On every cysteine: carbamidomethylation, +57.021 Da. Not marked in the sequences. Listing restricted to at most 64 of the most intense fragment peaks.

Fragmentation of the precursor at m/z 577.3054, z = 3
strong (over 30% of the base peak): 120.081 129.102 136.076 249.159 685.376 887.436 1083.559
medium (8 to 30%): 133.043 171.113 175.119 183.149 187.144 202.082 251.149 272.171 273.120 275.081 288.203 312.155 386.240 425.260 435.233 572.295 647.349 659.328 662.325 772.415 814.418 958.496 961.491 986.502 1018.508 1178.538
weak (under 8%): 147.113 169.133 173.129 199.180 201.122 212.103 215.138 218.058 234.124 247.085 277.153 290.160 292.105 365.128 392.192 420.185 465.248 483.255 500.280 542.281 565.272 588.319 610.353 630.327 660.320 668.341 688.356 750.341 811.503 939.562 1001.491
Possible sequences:
* KVASNFPVDLSHYPR [99%]
Modified residues: none
Calculated mass: 1728.8948 Da
Precursor mass error: -0.2 ppm
Cleavages seen: 11 of 14
Neutral mass: 1728.894 Da
Order taken from the database: K1-S4
Annotated peaks: 175.12 = y1, 272.17 = y2, 435.23 = y3, 572.30 = y4, 659.33 = y5, 772.42 = y6, 887.44 = y7, 986.50 = y8, 1083.56 = y9, 542.28 = y9^2, 386.24 = b4, 500.28 = b5, 647.35 = b6, 958.50 = b9, 483.26 = b5-17, 630.33 = b6-17, 171.11 = int. VA, 173.13 = int. LS-28, 201.12 = int. LS, 202.08 = int. SN, 273.12 = int. ASN, 312.16 = int. PVD, 420.19 = int. ASNF, 120.08 = immonium F, 136.08 = immonium Y

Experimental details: The protein sample was treated with trypsin for digestion. Mass spectrometer: Q Exactive Plus.